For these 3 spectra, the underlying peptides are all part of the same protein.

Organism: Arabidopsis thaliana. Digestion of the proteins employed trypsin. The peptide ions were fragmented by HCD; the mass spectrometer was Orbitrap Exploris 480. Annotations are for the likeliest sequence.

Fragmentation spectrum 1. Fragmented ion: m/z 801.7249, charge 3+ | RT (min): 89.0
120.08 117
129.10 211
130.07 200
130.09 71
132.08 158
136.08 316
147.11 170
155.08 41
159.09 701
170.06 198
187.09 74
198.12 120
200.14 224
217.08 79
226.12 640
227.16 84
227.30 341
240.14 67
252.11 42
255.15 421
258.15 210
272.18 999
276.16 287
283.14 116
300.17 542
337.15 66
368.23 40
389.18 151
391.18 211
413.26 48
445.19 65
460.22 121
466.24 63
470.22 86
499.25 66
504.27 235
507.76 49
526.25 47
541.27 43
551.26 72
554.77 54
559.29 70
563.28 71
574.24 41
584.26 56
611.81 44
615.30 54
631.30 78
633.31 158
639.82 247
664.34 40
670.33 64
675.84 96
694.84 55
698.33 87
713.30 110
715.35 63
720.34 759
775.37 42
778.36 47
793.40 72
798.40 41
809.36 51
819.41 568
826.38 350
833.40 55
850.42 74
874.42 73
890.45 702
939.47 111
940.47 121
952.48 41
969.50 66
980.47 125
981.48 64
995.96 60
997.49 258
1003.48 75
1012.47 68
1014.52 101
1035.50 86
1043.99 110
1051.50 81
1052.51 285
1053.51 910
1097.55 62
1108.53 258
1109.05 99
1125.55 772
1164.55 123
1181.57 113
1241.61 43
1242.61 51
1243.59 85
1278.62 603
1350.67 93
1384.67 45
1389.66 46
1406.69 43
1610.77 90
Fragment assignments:
a2+	272.18
y9+	1053.51
b9+	1125.55
y6+	720.34
y8+	890.45
immonium W	159.09
internal QP	226.12
y11+	1278.62
y7+	819.41
b2+	300.17
immonium Y	136.08
y2+	276.16
y18++	1052.51
b8+	997.49
b9-NH3+	1108.53
y11++	639.82
y4+	504.27
y1-H2O+	129.10
y3+	391.18
y2-H2O+	258.15
y1+	147.11
y5+	633.31
internal PQY	389.18
b8-NH3+	980.47
y10-NH3+	1164.55
internal PQYA	460.22
internal QP-CO	198.12
immonium F	120.08
y10+	1181.57
y18-NH3++	1043.99
y19++	1109.05
b11++	675.84
b11+	1350.67
y14+	1610.77
internal HGFQ	470.22
y9-H2O+	1035.50
internal SE	217.08
y11-NH3++	631.30
y3-H2O++	187.09
b7+	850.42
y15++	874.42
b6+	793.40
b9++	563.28
y1-NH3+	130.09
internal PQYAV	559.29
b8++	499.25
a8+	969.50
internal SELD	445.19
a9+	1097.55
y17++	995.96
y12-H2O++	694.84
b7-NH3+	833.40
b9-NH3++	554.77
y5-H2O+	615.30
b3+	413.26
y12-NH3+	1389.66
b10++	611.81
y12+	1406.69
internal NH	252.11
Best candidate: WLIENHGFQPQYAVSELDEK 99%

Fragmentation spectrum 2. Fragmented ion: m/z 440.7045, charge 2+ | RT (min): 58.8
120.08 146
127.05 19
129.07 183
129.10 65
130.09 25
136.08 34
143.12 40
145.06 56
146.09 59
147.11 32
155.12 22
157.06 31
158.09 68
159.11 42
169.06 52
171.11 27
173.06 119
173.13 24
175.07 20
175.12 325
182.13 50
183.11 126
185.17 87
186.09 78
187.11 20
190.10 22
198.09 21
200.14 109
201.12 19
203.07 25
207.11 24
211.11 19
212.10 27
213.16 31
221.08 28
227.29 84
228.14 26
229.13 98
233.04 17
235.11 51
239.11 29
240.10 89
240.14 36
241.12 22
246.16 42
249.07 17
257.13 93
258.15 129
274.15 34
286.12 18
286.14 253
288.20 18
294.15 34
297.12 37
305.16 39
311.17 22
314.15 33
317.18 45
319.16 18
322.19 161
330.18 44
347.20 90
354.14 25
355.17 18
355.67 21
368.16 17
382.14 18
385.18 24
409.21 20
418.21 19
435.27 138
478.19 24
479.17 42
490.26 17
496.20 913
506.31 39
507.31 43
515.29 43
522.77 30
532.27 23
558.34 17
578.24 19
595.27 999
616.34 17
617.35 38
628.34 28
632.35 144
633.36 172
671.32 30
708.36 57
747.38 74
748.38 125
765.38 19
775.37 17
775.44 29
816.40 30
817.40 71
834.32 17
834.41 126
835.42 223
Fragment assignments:
y5+	595.27
y4+	496.20
y1+	175.12
b3+	286.14
a3+	258.15
b2+	173.06
y2-NH3+	229.13
y3+	347.20
internal LV-CO	185.17
y1-NH3+	158.09
y6+	708.36
a2+	145.06
y3-NH3+	330.18
y4-NH3+	479.17
y2+	246.16
internal GL-CO	143.12
internal LV	213.16
internal VC[+45.9877]-CO	221.08
internal GL	171.11
y4-H2O+	478.19
y7+	765.38
y5-NH3+	578.24
internal VC[+45.9877]	249.07
Best candidate: DGLVC[+45.9877]TAR 99%

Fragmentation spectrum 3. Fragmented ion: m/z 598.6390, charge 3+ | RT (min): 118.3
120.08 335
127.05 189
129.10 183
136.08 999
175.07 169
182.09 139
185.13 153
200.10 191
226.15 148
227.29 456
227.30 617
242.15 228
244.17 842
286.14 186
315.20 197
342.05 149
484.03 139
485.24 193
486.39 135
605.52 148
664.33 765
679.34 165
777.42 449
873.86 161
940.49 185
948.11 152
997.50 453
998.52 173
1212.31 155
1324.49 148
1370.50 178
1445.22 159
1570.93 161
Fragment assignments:
immonium Y	136.08
y2+	244.17
y6+	664.33
y9+	997.50
y7+	777.42
immonium F	120.08
internal LQ	242.15
y3+	315.20
b5+	485.24
internal QA	200.10
b3+	286.14
y1-H2O+	129.10
internal AL	185.13
y2-H2O+	226.15
Best candidate: GDLQALAQGYIDSFAPK 99%

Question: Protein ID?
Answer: Delta(24)-sterol reductase (DIM, Q39085).

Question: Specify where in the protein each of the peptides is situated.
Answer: DGLVCTAR (82-89), GDLQALAQGYIDSFAPK (245-261), WLIENHGFQPQYAVSELDEK (485-504).

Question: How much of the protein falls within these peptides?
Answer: 45 of 561 amino acid residues (8%).